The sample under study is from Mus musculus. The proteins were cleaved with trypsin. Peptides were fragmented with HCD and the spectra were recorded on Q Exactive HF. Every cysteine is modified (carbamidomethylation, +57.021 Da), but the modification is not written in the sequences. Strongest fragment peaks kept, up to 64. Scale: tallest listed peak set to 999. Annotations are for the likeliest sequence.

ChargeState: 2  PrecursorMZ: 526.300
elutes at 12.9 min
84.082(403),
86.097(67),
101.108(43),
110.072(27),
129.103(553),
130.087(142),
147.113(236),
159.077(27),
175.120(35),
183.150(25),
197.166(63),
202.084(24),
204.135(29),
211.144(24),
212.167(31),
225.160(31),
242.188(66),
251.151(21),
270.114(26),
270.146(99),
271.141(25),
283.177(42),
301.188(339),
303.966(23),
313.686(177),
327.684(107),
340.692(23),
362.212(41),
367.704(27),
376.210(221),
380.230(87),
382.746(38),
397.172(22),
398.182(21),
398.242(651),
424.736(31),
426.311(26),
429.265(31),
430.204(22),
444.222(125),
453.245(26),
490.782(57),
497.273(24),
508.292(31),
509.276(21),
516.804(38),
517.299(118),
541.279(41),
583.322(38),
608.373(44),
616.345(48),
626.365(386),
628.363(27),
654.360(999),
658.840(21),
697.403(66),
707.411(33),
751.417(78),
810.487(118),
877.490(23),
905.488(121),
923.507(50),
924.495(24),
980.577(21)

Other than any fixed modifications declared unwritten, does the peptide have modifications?
No.

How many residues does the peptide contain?
Residues: 10.

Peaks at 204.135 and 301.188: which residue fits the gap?
For a gap of 97.053, the match is proline (P), with residue mass 97.053.

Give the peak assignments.
y_1 +K at 147.11, y_2 +G at 204.14, y_3 +P at 301.19, y_4 +P at 398.24, y_6 +PL at 608.37, y_7(2+) +R at 382.75, y_9(2+) +SE at 490.78, b_2 +AS at 159.08, b_4 +ER at 444.22, b_5 +P at 541.28, b_5(2+) at 271.14, b_6 +L at 654.36, b_6(2+) at 327.68, b_7 +P at 751.42, b_7(2+) at 376.21, b_8(2+) +P at 424.74, b_9 +G at 905.49, b_9(2+) at 453.25, y_1-H2O at 129.10, y_1-NH3 at 130.09, y_3-H2O at 283.18, y_4-H2O at 380.23, a_6 at 626.37, a_9 at 877.49, precursor-H2O(2+) at 517.30, internal PL-CO at 183.15, internal PL at 211.14, imm(K-NH3) at 84.08, imm(L/I) at 86.10, imm(K) at 101.11

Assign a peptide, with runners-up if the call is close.
ASERPLPPGK
How sure: 0.99

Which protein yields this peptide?
Titin (Ttn, A2ASS6), residues 23834 to 23843.

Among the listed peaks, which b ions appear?
b2, b4, b5, b6, b7, b8 and b9.

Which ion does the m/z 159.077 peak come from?
At m/z 159.077 the ion is b_2, which denotes the first 2 residues (AS), charge 1+.

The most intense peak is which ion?
m/z 654.360: b_6, the first 6 residues (ASERPL), charge 1+.